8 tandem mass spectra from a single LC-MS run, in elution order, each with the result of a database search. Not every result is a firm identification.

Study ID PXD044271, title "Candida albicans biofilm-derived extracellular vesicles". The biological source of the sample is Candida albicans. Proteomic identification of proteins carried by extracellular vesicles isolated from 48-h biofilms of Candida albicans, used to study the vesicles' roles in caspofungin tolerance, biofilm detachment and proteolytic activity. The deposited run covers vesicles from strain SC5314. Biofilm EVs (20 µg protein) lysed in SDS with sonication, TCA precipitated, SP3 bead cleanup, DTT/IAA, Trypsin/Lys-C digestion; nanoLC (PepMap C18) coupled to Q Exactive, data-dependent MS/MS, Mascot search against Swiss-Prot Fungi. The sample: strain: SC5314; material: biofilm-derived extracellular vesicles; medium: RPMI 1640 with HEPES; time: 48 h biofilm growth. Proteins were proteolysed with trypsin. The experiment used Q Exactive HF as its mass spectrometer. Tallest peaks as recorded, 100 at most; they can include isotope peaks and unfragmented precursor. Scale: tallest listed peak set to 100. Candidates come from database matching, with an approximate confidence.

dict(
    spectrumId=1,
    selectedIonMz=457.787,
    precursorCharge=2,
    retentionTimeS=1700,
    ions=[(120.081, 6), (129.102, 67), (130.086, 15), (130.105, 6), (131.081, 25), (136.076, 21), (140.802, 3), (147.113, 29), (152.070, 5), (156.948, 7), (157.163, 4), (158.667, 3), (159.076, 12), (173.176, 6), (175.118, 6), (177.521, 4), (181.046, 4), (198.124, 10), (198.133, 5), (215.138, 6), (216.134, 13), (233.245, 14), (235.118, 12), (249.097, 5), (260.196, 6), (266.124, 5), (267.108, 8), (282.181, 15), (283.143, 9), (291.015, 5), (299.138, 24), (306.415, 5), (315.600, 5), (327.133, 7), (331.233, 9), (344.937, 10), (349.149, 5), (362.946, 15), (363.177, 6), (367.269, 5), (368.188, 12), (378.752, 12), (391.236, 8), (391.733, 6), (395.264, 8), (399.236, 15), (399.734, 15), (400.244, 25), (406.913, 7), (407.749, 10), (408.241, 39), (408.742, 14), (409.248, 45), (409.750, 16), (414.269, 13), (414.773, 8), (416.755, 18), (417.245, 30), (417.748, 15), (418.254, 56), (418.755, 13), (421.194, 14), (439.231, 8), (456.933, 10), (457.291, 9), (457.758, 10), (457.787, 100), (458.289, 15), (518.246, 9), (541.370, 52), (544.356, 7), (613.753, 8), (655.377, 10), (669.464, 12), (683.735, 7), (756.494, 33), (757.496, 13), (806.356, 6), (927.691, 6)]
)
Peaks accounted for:
| m/z | ion |
|---|---|
| 147.11 | y1 |
| 260.20 | y2 |
| 331.23 | y3 |
| 541.37 | y5 |
| 669.46 | y6 |
| 756.49 | y7 |
| 378.75 | y7++ |
| 414.27 | y8++ |
| 159.08 | b2 |
| 655.38 | b7 |
| 129.10 | y1-H2O |
| 130.09 | y1-NH3 |
| 131.08 | a2 |
| 457.79 | precursor++ |
| 282.18 | internal-PIA |
| 395.26 | internal-PIAL |
| 130.11 | y1-H2O 13C |
| 414.77 | y8++ 13C |
| 458.29 | precursor++ 13C |
| 757.50 | y7 13C |
Best hit: SASKPIALK
ID confidence: firm, 98%
Calculated mass: 913.5597 Da
Matched intensity: 40%
Order not fixed by the main ion series: P5-I6

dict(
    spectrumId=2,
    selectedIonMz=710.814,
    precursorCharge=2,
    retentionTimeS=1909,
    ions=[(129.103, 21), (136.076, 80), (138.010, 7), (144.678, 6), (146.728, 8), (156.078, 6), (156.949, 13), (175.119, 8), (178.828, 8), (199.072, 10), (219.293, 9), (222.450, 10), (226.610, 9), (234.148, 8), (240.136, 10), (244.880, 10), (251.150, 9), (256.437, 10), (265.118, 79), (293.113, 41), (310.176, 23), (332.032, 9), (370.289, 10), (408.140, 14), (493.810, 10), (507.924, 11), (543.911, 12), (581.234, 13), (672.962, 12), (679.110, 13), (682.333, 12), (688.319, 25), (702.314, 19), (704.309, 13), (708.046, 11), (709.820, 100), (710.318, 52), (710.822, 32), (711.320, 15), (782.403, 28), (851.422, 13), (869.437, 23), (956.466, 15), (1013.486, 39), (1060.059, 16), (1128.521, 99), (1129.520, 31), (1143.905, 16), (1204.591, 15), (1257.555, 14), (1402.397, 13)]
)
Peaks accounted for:
| m/z | ion |
|---|---|
| 310.18 | y2 |
| 782.40 | y7 |
| 869.44 | y8 |
| 956.47 | y9 |
| 1013.49 | y10 |
| 1128.52 | y11 |
| 1257.56 | y12 |
| 293.11 | b2 |
| 408.14 | b3 |
| 129.10 | y1-H2O |
| 851.42 | y8-H2O |
| 265.12 | a2 |
| 136.08 | imm Y |
| 1129.52 | y11 13C |
Best hit: YEDGSSSQGTVYK
ID confidence: firm, 98%
Calculated mass: 1419.6154 Da
Matched intensity: 48%
Order not fixed by the main ion series: S7-V11, Y12-K13

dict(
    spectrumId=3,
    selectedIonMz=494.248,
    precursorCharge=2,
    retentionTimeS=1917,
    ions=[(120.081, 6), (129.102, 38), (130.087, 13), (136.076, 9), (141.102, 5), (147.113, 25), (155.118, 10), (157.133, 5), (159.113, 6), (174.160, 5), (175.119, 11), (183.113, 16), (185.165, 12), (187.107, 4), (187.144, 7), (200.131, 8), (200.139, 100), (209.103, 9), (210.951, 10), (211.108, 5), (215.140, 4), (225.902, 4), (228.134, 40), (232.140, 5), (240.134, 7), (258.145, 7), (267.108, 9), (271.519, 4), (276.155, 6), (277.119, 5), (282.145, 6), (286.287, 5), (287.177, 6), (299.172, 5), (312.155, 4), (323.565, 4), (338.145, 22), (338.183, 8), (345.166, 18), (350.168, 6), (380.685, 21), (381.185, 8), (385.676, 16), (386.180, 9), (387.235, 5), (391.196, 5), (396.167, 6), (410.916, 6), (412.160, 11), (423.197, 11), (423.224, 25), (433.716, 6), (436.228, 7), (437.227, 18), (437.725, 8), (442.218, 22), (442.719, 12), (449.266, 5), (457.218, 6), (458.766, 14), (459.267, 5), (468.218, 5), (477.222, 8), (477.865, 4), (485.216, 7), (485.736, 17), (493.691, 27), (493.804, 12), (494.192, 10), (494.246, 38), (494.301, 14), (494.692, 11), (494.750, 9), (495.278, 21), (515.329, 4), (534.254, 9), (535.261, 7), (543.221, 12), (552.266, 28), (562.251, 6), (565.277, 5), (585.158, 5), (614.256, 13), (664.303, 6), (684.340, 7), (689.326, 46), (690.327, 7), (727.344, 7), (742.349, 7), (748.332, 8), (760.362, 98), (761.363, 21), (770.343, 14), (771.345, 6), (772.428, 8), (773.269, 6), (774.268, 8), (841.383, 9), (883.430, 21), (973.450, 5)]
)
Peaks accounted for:
| m/z | ion |
|---|---|
| 147.11 | y1 |
| 276.16 | y2 |
| 423.22 | y3 |
| 552.27 | y4 |
| 689.33 | y5 |
| 345.17 | y5++ |
| 760.36 | y6 |
| 380.69 | y6++ |
| 437.23 | y7++ |
| 228.13 | b2 |
| 299.17 | b3 |
| 436.23 | b4 |
| 565.28 | b5 |
| 841.38 | b7 |
| 129.10 | y1-H2O |
| 130.09 | y1-NH3 |
| 258.15 | y2-H2O |
| 534.25 | y4-H2O |
| 742.35 | y6-H2O |
| 211.11 | b2-NH3 |
| 282.15 | b3-NH3 |
| 200.14 | a2 |
| 485.74 | precursor-NH3++ |
| 494.25 | precursor++ |
| 209.10 | internal-AH |
| 267.11 | internal-HE |
| 277.12 | internal-EF |
| 338.15 | internal-AHE |
| 485.22 | internal-AHEF |
| 543.22 | internal-HEFE |
| 120.08 | imm F |
| 381.19 | y6++ 13C |
| 437.73 | y7++ 13C |
| 494.75 | precursor++ 13C |
| 690.33 | y5 13C |
| 761.36 | y6 13C |
Best hit: NLAHEFEK
ID confidence: firm, 99%
Calculated mass: 986.4821 Da
Matched intensity: 57%
Order not fixed by the main ion series: none

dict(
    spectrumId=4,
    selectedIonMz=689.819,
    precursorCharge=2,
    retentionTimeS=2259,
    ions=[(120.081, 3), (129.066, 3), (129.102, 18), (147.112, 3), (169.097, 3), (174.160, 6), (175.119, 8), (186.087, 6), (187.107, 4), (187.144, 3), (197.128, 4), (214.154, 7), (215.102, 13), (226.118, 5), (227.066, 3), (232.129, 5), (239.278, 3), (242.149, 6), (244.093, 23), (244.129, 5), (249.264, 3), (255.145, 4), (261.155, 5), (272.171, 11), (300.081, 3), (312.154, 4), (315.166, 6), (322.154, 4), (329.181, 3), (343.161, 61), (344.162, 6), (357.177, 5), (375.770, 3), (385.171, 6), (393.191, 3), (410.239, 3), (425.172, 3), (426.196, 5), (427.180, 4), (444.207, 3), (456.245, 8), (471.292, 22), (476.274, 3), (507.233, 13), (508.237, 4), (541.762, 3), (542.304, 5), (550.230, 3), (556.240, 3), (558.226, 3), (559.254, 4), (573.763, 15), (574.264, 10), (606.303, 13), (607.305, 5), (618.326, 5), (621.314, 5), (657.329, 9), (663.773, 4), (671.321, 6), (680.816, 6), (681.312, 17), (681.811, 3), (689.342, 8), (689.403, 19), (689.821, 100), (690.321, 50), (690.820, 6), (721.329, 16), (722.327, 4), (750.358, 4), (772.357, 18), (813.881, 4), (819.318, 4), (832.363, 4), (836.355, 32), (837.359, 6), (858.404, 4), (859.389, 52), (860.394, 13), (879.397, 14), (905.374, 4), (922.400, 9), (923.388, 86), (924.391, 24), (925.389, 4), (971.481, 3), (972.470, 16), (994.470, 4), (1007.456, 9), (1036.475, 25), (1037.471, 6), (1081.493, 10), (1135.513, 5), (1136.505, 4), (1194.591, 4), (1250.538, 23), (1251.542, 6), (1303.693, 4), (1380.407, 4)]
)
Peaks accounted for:
| m/z | ion |
|---|---|
| 175.12 | y1 |
| 272.17 | y2 |
| 621.31 | y4 |
| 750.36 | y5 |
| 879.40 | y6 |
| 1007.46 | y7 |
| 1135.51 | y8 |
| 1250.54 | y9 |
| 244.13 | b2 |
| 255.15 | y2-NH3 |
| 559.25 | y8-H2O++ |
| 226.12 | b2-H2O |
| 680.82 | precursor-H2O++ |
| 681.31 | precursor-NH3++ |
| 689.82 | precursor++ |
| 681.81 | precursor-NH3++ 13C |
| 690.32 | precursor++ 13C |
| 690.82 | precursor++ 13C2 |
| 1251.54 | y9 13C |
Best hit: KDQQEEYWPR
ID confidence: good, 90%
Calculated mass: 1377.6313 Da
Matched intensity: 27%
Order not fixed by the main ion series: Y7-W8

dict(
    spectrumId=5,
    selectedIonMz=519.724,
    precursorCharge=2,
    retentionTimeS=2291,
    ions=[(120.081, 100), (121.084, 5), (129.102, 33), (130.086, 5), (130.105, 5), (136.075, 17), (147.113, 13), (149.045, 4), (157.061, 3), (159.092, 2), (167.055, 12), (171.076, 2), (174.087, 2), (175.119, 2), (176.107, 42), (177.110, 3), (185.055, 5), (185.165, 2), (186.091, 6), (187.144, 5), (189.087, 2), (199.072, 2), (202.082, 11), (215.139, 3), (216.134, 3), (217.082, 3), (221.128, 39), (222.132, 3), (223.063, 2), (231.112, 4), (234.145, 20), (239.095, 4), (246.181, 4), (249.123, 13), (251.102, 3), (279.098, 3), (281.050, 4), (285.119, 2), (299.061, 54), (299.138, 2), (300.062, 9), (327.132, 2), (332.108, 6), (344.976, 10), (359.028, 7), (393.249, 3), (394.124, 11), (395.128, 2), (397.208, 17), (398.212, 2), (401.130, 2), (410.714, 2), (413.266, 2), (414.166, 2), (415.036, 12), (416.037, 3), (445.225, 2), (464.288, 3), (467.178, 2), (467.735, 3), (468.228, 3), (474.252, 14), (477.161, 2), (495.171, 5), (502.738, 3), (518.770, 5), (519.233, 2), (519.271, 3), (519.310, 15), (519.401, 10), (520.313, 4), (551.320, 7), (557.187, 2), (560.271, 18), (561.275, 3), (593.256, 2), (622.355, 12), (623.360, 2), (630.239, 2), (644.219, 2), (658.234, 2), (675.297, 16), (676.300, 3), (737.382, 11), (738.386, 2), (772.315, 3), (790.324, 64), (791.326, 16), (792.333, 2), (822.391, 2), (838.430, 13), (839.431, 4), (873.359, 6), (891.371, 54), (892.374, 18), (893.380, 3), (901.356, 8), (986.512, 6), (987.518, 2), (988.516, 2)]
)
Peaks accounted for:
| m/z | ion |
|---|---|
| 147.11 | y1 |
| 234.15 | y2 |
| 397.21 | y3 |
| 560.27 | y4 |
| 675.30 | y5 |
| 790.32 | y6 |
| 891.37 | y7 |
| 249.12 | b2 |
| 129.10 | y1-H2O |
| 130.09 | y1-NH3 |
| 216.13 | y2-H2O |
| 772.32 | y6-H2O |
| 873.36 | y7-H2O |
| 231.11 | b2-H2O |
| 221.13 | a2 |
| 189.09 | internal-TD-CO |
| 199.07 | internal-TD-H2O |
| 217.08 | internal-TD |
| 251.10 | internal-YS |
| 279.10 | internal-DY |
| 299.14 | internal-YY-CO |
| 327.13 | internal-YY |
| 332.11 | internal-TDD |
| 394.12 | internal-DDY |
| 414.17 | internal-YYS |
| 495.17 | internal-TDDY |
| 557.19 | internal-DDYY |
| 120.08 | imm F |
| 136.08 | imm Y |
| 121.08 | imm F 13C |
| 130.11 | y1-H2O 13C |
| 222.13 | a2 13C |
| 395.13 | internal-DDY 13C |
| 398.21 | y3 13C |
| 561.28 | y4 13C |
| 676.30 | y5 13C |
| 791.33 | y6 13C |
| 792.33 | y6 13C2 |
| 892.37 | y7 13C |
| 893.38 | y7 13C2 |
Best hit: FTDDYYSK
ID confidence: firm, 99%
Calculated mass: 1037.4342 Da
Matched intensity: 59%
Order not fixed by the main ion series: none
Likely interfering peptide: SNTDASAFVK/2 at m/z 520.26, with b2 202.08, y2 246.18, y3 393.25, y4 464.29, y5 551.32, y6 622.36, y7 737.38, y8 838.43

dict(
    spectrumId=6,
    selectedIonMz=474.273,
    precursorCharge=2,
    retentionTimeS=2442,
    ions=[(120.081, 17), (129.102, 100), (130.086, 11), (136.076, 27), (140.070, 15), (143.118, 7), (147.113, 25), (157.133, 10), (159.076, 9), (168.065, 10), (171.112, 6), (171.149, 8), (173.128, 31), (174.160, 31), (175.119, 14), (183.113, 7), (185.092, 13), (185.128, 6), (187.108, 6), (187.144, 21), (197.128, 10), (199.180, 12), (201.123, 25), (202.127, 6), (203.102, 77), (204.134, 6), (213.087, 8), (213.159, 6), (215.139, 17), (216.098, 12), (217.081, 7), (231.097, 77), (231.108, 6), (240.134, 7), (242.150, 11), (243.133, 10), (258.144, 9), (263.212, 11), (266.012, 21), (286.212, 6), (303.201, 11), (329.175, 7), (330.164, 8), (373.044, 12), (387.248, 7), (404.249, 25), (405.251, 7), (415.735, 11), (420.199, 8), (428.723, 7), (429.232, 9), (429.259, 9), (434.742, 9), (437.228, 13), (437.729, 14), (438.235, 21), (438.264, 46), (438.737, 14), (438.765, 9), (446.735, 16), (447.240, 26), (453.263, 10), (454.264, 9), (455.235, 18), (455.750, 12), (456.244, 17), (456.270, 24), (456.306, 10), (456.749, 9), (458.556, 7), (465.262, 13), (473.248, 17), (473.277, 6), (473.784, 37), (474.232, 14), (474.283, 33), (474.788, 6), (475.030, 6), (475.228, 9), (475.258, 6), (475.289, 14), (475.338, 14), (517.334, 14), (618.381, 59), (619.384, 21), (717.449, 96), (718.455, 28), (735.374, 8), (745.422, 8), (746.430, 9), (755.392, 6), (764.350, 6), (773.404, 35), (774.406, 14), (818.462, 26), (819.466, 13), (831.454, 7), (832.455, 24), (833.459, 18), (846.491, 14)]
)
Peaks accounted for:
| m/z | ion |
|---|---|
| 147.11 | y1 |
| 303.20 | y3 |
| 404.25 | y4 |
| 517.33 | y5 |
| 618.38 | y6 |
| 717.45 | y7 |
| 846.49 | y8 |
| 231.10 | b2 |
| 330.16 | b3 |
| 129.10 | y1-H2O |
| 130.09 | y1-NH3 |
| 213.09 | b2-H2O |
| 203.10 | a2 |
| 240.13 | internal-TGV-H2O |
| 258.14 | internal-TGV |
| 405.25 | y4 13C |
| 619.38 | y6 13C |
| 718.46 | y7 13C |
Best hit: TEVTITGVK
ID confidence: firm, 98%
Calculated mass: 946.5335 Da
Matched intensity: 35%
Order not fixed by the main ion series: G7-V8

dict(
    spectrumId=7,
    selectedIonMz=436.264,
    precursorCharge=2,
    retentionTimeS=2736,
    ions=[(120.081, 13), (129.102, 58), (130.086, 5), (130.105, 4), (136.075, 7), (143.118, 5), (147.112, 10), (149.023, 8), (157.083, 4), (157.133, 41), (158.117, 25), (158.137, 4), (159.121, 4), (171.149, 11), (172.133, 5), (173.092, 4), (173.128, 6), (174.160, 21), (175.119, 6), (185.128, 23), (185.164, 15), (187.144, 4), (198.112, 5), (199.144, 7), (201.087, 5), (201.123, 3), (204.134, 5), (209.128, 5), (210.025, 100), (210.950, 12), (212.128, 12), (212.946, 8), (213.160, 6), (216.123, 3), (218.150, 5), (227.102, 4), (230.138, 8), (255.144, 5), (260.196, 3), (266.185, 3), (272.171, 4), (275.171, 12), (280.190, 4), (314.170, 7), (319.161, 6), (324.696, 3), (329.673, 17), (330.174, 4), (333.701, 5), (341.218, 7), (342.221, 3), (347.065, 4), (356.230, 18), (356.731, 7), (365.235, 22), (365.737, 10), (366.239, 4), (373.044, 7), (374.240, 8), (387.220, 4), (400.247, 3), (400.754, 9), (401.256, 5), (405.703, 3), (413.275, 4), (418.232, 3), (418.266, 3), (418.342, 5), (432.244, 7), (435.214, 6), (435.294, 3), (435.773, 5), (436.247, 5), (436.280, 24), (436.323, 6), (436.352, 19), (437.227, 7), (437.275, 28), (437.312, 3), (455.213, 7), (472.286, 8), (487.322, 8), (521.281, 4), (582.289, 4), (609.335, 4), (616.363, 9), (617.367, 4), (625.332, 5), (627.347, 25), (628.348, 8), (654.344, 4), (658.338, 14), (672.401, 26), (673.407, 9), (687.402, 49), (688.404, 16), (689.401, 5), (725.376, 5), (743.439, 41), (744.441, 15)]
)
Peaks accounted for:
| m/z | ion |
|---|---|
| 147.11 | y1 |
| 218.15 | y2 |
| 275.17 | y3 |
| 374.24 | y4 |
| 487.32 | y5 |
| 616.36 | y6 |
| 687.40 | y7 |
| 185.13 | b2 |
| 129.10 | y1-H2O |
| 130.09 | y1-NH3 |
| 201.12 | y2-NH3 |
| 356.23 | y4-H2O |
| 157.13 | a2 |
| 314.17 | internal-LAE |
| 341.22 | internal-LVGA |
| 130.11 | y1-H2O 13C |
| 158.14 | a2 13C |
| 342.22 | internal-LVGA 13C |
| 617.37 | y6 13C |
| 688.40 | y7 13C |
| 689.40 | y7 13C2 |
Best hit: ALAELVGAK
ID confidence: fair, 75%
Runners-up: LAEALNLK, speculative, 25%
Different peptides fit this precursor.

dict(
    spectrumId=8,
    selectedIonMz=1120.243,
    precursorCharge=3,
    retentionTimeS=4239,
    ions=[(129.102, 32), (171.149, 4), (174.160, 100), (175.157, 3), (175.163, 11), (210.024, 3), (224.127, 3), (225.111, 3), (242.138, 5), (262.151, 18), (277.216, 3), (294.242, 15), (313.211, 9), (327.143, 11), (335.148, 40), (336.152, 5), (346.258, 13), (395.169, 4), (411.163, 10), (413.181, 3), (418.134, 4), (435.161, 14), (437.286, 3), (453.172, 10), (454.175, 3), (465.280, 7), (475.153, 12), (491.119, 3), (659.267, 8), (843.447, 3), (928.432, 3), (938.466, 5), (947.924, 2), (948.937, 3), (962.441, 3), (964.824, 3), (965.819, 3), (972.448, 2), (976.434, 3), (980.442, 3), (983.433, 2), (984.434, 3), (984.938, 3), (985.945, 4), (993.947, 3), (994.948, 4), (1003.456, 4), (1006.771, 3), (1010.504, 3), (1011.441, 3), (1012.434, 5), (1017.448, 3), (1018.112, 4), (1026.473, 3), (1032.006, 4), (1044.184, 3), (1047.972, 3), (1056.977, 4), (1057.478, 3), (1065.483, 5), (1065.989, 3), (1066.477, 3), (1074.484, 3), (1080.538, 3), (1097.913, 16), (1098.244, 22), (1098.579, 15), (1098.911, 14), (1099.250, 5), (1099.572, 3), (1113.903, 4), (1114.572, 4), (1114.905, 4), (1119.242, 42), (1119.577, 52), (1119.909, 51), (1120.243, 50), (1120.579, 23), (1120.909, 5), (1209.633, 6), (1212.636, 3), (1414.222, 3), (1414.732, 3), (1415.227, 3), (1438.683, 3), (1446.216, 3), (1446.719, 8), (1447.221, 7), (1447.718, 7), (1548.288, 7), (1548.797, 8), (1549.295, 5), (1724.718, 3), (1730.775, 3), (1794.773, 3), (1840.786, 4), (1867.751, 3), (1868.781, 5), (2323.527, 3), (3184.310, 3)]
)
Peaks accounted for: -
Best hit: no peptide assigned